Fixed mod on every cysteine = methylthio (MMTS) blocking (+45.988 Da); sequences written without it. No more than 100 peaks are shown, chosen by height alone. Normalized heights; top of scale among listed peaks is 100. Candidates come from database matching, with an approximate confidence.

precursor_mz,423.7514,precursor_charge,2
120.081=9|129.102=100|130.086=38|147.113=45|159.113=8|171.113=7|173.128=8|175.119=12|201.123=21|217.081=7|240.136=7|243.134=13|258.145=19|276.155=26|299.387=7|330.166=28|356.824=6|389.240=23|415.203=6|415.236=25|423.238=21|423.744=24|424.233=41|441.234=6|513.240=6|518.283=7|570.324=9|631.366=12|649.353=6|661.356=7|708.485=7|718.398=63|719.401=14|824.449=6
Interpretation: KSLEIEK
Match probability: 0.90
Formula: C37H67N9O13
Error: +2.8 ppm
Intensity explained: 69%
Bonds covered: 6 of 6
Measured neutral mass: 845.488 Da
Labelled peaks:
129.102: y1-H2O
130.086: y1-NH3
147.113: y1
173.128: int SL-CO
201.123: int SL
243.134: int LE
258.145: y2-H2O
276.155: y2
330.166: int SLE
389.240: y3
415.236: precursor-NH3 2+
441.234: b4-NH3
518.283: y4
631.366: y5
718.398: y6
719.401: y6 isotope

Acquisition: Sample species: Marchantia polymorpha. Proteolysis: trypsin. The instrument was Orbitrap Exploris 480, and the fragmentation method was HCD.